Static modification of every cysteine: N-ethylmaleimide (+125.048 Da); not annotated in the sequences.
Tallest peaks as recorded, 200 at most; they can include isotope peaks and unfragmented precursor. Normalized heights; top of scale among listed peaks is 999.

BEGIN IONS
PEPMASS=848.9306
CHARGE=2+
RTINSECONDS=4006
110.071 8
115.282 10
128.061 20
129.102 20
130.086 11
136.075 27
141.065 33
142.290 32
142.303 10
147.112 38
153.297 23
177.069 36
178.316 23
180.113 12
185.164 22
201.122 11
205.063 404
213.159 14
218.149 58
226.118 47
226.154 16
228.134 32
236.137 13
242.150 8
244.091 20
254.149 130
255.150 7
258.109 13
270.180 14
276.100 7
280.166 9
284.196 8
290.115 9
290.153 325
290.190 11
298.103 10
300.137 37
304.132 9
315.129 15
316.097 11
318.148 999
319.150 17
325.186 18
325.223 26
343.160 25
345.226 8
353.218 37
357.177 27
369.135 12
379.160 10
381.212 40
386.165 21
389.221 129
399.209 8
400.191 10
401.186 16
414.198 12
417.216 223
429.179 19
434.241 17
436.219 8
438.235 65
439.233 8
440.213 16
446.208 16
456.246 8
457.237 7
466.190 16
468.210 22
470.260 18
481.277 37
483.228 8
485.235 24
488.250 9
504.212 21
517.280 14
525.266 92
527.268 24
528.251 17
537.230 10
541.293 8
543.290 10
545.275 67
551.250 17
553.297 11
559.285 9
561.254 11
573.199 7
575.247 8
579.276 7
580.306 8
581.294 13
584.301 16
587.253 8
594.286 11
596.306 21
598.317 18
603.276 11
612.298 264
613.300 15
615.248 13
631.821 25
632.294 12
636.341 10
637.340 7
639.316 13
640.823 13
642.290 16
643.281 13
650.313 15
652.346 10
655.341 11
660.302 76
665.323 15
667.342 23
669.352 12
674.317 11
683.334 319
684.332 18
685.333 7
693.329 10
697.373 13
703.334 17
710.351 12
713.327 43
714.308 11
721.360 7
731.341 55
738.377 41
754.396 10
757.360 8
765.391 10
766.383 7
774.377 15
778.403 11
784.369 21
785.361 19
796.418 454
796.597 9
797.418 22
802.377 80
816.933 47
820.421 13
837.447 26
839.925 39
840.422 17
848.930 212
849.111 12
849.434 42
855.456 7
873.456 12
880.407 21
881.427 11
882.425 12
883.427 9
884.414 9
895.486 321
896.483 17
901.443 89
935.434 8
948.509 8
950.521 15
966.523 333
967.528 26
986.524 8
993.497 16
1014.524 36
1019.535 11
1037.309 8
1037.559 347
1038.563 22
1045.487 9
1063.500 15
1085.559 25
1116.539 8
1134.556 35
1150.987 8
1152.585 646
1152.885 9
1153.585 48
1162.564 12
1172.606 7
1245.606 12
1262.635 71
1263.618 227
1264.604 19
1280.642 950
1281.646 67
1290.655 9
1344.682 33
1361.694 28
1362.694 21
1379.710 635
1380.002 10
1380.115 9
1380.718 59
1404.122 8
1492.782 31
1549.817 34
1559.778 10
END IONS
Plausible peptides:
1. M[+15.9949]GLVQDAAVLASSGYAK, probability 0.99
Modified residues: oxidation on M1
Elemental formula: C73H121N19O25S
Monoisotopic mass: 1695.8502 Da
Precursor mass error: -2.1 ppm
Share of listed intensity explained: 86%
Observed mass: 1695.847 Da
Order taken from the database: none
Ion assignments: y1-H2O = 129.102, y1-NH3 = 130.086, imm. Y = 136.075, b2-CH4SO = 141.065, y1 = 147.112, a2 = 177.069, int(LV-CO) = 185.164, y2-NH3 = 201.122, b2 = 205.063, int(LV) = 213.159, y2 = 218.149, int(AAV) = 242.150, int(QD) = 244.091, b3-CH4SO = 254.149, b3-CH4SO iso1 = 255.150, int(DAA) = 258.109, int(GLV) = 270.180, int(AVL) = 284.196, a3 = 290.153, b3-H2O = 300.137, int(QDA) = 315.129, b3 = 318.148, b3 iso1 = 319.150, b4-CH4SO = 353.218, int(DAAV) = 357.177, int(SGYA) = 379.160, y3 = 381.212, int(QDAA) = 386.165, a4 = 389.221, b4-H2O = 399.209, b4 = 417.216, y4 = 438.235, int(LVQD) = 456.246, b5-CH4SO = 481.277, a5 = 517.280, y5 = 525.266, b5-H2O = 527.268, b5-NH3 = 528.251, b5 = 545.275, y6-H2O = 594.286, b6-CH4SO = 596.306, y6 = 612.298, y6 iso1 = 613.300, y13-H2O++ = 631.821, y13++ = 640.823, b6-H2O = 642.290, b6-NH3 = 643.281, b6 = 660.302, y7-H2O = 665.323, b7-CH4SO = 667.342, y7 = 683.334, y7 iso1 = 684.332, y7 iso2 = 685.333, b7-H2O = 713.327, b7-NH3 = 714.308, b7 = 731.341, b8-CH4SO = 738.377, a8 = 774.377, y8-H2O = 778.403, b8-H2O = 784.369, y8 = 796.418, y8 iso1 = 797.418, b8 = 802.377, p-CH4SO++ = 816.933, b9-CH4SO = 837.447, p-H2O++ = 839.925, p-H2O++ iso1 = 840.422, p++ = 848.930, p++ iso1 = 849.434, b9-NH3 = 884.414, y9 = 895.486, y9 iso1 = 896.483, b9 = 901.443, y10-H2O = 948.509, y10 = 966.523, y10 iso1 = 967.528, b10 = 1014.524, y11 = 1037.559, y11 iso1 = 1038.563, b11 = 1085.559, y12 = 1152.585, y12 iso1 = 1153.585, y13-H2O = 1262.635, y13-NH3 = 1263.618, y13 = 1280.642, y13 iso1 = 1281.646, y14-H2O = 1361.694, y14-H2O iso1 = 1362.694, y14 = 1379.710, y14 iso1 = 1380.718, y16 = 1549.817
Likely also present: NLDAALEAHQVPYFSYAGSSNASK (3+), giving b2 = 228.134, b3 = 343.160, b4 = 414.198, b5 = 485.235, b6 = 598.317, y7 = 650.313

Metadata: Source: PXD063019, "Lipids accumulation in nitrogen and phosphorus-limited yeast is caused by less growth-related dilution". The study's record names Yarrowia lipolytica and Rhodotorula toruloides. Recorded for this sample: strain: IFO0880; material: cells; method: label-free data-dependent acquisition, Orbitrap Fusion Lumos. The proteins had been digested by trypsin. Fragmentation: HCD.